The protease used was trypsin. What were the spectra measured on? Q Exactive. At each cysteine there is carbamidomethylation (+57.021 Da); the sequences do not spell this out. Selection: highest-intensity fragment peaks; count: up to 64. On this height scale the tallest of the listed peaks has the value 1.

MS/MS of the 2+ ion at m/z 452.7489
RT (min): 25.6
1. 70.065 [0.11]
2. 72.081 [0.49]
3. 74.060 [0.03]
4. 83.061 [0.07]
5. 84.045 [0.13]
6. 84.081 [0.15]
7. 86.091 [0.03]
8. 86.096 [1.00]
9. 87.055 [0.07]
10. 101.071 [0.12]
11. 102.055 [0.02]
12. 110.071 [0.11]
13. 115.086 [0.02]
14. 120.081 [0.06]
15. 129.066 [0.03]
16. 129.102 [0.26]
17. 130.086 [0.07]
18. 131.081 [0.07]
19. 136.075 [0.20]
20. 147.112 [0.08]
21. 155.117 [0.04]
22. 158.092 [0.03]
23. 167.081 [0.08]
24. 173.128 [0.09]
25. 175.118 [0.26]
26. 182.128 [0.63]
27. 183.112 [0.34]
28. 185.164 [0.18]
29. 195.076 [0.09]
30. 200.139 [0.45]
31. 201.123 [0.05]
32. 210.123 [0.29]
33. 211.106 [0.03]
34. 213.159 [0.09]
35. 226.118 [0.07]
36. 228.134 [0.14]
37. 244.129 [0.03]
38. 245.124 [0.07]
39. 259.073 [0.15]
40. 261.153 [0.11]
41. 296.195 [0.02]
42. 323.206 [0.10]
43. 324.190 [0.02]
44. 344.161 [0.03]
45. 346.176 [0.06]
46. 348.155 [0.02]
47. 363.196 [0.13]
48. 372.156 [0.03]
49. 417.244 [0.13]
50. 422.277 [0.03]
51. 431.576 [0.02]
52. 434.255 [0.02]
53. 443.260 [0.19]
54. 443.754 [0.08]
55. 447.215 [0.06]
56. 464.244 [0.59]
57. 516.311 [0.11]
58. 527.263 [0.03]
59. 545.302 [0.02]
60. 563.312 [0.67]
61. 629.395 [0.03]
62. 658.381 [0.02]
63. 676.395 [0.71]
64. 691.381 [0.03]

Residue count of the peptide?
Residues: 8.

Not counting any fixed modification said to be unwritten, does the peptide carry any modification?
Yes, list oxidation on M2.

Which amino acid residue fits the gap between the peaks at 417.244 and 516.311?
Taking the difference yields 99.067, in agreement with valine (V), residue mass 99.068.

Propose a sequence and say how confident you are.
#1 QM[Oxidation]IVGVNK | near certain

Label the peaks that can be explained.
[(72.081, "imm(V)"), (84.045, "imm(Q-NH3)"), (84.081, "imm(K-NH3)"), (86.096, "imm(L/I)"), (87.055, "imm(N)"), (101.071, "a1"), (129.102, "y1-H2O"), (130.086, "y1-NH3"), (147.112, "y1"), (244.129, "y2-NH3"), (259.073, "b2-NH3"), (261.153, "y2"), (372.156, "b3-NH3"), (417.244, "y4"), (516.311, "y5"), (527.263, "b5-H2O"), (629.395, "y6")]

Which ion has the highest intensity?
Assignment for m/z 86.096: imm(L/I), i.e. the immonium ion of leucine or isoleucine.

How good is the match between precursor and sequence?
Referenced to the computed m/z of 452.7497, the error is -1.7 ppm.